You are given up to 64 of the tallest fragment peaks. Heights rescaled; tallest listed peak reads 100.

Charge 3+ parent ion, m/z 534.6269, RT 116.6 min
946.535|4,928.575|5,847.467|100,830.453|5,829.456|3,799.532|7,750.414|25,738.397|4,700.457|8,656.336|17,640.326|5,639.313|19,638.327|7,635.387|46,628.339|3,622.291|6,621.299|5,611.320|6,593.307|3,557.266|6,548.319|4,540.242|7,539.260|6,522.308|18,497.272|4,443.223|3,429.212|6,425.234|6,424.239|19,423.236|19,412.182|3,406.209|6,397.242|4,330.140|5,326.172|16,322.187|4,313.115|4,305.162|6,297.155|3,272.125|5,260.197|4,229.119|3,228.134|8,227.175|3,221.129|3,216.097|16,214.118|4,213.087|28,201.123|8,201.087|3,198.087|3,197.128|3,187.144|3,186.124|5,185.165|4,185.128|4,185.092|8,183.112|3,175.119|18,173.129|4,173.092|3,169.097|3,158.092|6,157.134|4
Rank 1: GGINTNVVPDLVTFR
Assignment confidence: 99%
Modified residues: none
From protein: Acetylornithine deacetylase/succinyl-diaminopimelate desuccinylase related protein (Rmet_3442, Q1LHR2)
Residues: 274-288
Species: Cupriavidus metallidurans
Order not shown by the fragments: G1-I3, N4-T5
Marked peaks:
mz,ion
175.119,y1 +R
322.187,y2 +F
423.236,y3 +T
522.308,y4 +V
635.387,y5 +L
750.414,y6 +D
847.467,y7 +P
424.239,y7^2
946.535,y8 +V
228.134,b3 +GGI
443.223,b5 +NT
557.266,b6 +N
656.336,b7 +V
158.092,y1-17
305.162,y2-17
406.209,y3-17
829.456,y7-18
539.260,b6-18
540.242,b6-17
638.327,b7-18
639.313,b7-17
628.339,a7
173.129,int VT-28
183.112,int VT-18
185.092,int PD-28
186.124,int NV-28
197.128,int VP
198.087,int NT-18
201.123,int VT
213.087,int PD
214.118,int NV
216.097,int NT
229.119,int DL
326.172,int PDL
330.140,int NTN
429.212,int NTNV

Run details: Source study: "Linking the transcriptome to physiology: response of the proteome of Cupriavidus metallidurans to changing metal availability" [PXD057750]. Sample organism: Cupriavidus metallidurans CH34. The protein sample was treated with trypsin for digestion. Note that the data were acquired on Orbitrap Exploris 480 with HCD fragmentation.